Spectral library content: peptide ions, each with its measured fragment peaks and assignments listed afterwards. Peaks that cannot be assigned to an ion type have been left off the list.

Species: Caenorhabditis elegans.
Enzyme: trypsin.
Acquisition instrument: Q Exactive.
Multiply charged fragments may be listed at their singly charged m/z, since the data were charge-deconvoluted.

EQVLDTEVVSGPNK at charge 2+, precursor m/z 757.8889
m/z:185.165, intensity:5, ion:int(VL-CO)
m/z:212.103, intensity:6, ion:int(PN)
m/z:213.160, intensity:5, ion:int(VL)
m/z:240.097, intensity:66, ion:b2-H2O+
m/z:258.108, intensity:66, ion:b2+
m/z:286.176, intensity:64, ion:int(VVS)
m/z:339.166, intensity:58, ion:b3-H2O+
m/z:357.177, intensity:21, ion:b3+
m/z:358.209, intensity:7, ion:y3+
m/z:415.229, intensity:33, ion:y4+
m/z:452.249, intensity:6, ion:b4-H2O+
m/z:502.260, intensity:44, ion:y5+
m/z:601.332, intensity:27, ion:y6+
m/z:700.396, intensity:14, ion:y7+
m/z:829.448, intensity:9, ion:y8+
m/z:930.489, intensity:31, ion:y9+
m/z:1045.511, intensity:100, ion:y10+
m/z:1158.595, intensity:77, ion:y11+
m/z:1257.665, intensity:39, ion:y12+
Match confidence: 99%